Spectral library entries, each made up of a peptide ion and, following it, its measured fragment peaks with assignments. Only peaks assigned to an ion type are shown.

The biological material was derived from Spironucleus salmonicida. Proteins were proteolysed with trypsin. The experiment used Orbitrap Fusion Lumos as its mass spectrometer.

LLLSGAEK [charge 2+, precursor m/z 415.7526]
129.102;54 y(1)-H2O
130.086;18 y(1)-NH3
147.113;44 y(1)
173.128;19 internal LS-CO
199.180;600 a(2)
201.087;21 internal AE
201.123;26 internal LS
216.097;46 internal SGA
227.175;212 b(2)
258.144;134 y(2)-H2O
276.155;76 y(2)
329.181;54 y(3)-H2O
345.140;60 internal SGAE
347.192;51 y(3)
404.213;158 y(4)
473.235;25 y(5)-H2O
491.245;397 y(5)
586.319;54 y(6)-H2O
604.329;999 y(6)
717.413;260 y(7)
Reliability: 99%

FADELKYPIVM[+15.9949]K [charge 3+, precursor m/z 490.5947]
120.080;999 immonium F
129.102;291 y(1)-H2O
136.075;138 immonium Y
183.148;66 internal PI-CO
187.070;67 internal AD
191.117;243 a(2)
211.143;68 internal PI
217.081;63 internal DE-CO
219.112;119 b(2)
230.149;96 y(2)-CH4SO
242.184;63 internal LK
245.075;165 internal DE
294.147;174 y(2)
302.178;118 y(5)^2
310.210;49 internal PIV
316.112;127 internal ADE
329.216;114 y(3)-CH4SO
334.137;78 b(3)
358.159;61 internal DEL
393.214;155 y(3)
429.196;46 internal ADEL
442.300;18 y(4)-CH4SO
457.245;68 internal PIVM[+15.9949]
463.181;91 b(4)
504.300;22 y(8)^2
506.298;73 y(4)
539.352;241 y(5)-CH4SO
548.269;17 a(5)
576.262;24 b(5)
594.333;84 y(10)-CH4SO^2
603.350;343 y(5)
626.331;63 y(10)^2
626.834;76 y(10)^2 M+1
629.852;91 y(11)-CH4SO^2
630.354;91 y(11)-CH4SO^2 M+1
661.850;63 y(11)^2
702.414;120 y(6)-CH4SO
766.413;224 y(6)
830.508;81 y(7)-CH4SO
867.420;17 b(7)
894.506;63 y(7)
Reliability: 99%

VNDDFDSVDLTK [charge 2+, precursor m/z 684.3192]
120.080;97 immonium F
130.086;63 y(1)-NH3
197.091;87 b(2)-NH3
214.118;181 b(2)
248.159;130 y(2)
345.103;136 internal NDD
361.243;126 y(3)
417.157;93 internal DSVD
427.145;130 b(4)-NH3
476.270;521 y(4)
575.336;165 y(5)
662.367;584 y(6)
777.394;711 y(7)
924.465;640 y(8)
1039.490;347 y(9)
1040.493;364 y(9) M+1
1154.514;999 y(10)
1268.563;359 y(11)
Reliability: 99%

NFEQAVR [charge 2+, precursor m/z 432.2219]
120.080;251 immonium F
158.092;47 y(1)-NH3
175.118;199 y(1)
234.123;500 a(2)
245.091;76 b(2)-NH3
262.117;77 b(2)
274.186;69 y(2)
328.197;59 y(3)-NH3
345.223;145 y(3)
375.198;36 y(6)^2
391.160;58 b(3)
455.271;23 y(4)-H2O
456.253;102 y(4)-NH3
473.281;559 y(4)
584.312;195 y(5)-H2O
602.323;999 y(5)
749.388;119 y(6)
Reliability: 99%